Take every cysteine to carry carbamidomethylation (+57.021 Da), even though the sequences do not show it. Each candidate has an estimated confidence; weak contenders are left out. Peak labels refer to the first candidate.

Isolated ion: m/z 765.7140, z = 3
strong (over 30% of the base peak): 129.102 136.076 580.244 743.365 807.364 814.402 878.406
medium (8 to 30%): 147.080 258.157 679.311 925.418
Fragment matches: imm. Y = 136.076 | y2-CH4SO = 258.157 | y4 = 580.244 | y5 = 679.311 | y6-CH4SO = 743.365 | y6 = 807.364 | y7-CH4SO = 814.402 | y7 = 878.406
Best hit: KLQEIKEQEYQAQVEEM(ox)R (tentative)

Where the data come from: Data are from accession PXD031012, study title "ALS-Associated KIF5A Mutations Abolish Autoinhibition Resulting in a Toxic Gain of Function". Source organism: Homo sapiens. Sample details: strain: SK-N-AS; material: cell lysate; genotype: V5-KIF5A wild type; treatment: anti-V5 immunoprecipitation; time: 24 h after transfection; extract: V5 immunoprecipitate eluate; method: nanoLC C18, positive mode, DDA, Q Exactive. The sample was digested using trypsin.